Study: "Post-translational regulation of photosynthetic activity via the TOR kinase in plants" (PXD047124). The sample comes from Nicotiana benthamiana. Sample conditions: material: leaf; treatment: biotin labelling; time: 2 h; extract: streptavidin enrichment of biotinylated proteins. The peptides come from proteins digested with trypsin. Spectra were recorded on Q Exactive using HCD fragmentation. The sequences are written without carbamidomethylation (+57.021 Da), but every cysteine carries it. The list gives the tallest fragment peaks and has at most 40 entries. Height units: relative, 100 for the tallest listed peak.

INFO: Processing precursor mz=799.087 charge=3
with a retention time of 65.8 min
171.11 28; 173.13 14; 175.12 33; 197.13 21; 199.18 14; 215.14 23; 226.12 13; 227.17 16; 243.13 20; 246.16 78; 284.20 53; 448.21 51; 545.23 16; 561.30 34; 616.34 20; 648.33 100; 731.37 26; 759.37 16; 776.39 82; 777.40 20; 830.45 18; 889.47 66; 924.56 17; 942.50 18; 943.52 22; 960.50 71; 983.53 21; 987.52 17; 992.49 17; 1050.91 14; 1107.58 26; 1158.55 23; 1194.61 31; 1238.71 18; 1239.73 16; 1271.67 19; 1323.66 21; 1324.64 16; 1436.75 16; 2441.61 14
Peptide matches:
1. GIIINTFAELESFALQSLSDAR, probability 99%
Mods: none | Molecular formula: C107H171N27O35 | Order taken from the database: G1-I2, I4-E9, S19-D20
Interpreted peaks: 648.33: y6; 776.39: y7; 246.16: y2; 960.50: y9; 889.47: y8; 284.20: b3; 448.21: y4; 561.30: y5; 175.12: y1; 1194.61: y11; 171.11: b2; 1107.58: y10; 215.14: internal-EL-CO; 1323.66: y12; 243.13: internal-EL; 942.50: b9-NH3; 227.17: internal-II; 1436.75: y13; 759.37: y7-NH3; 199.18: internal-II-CO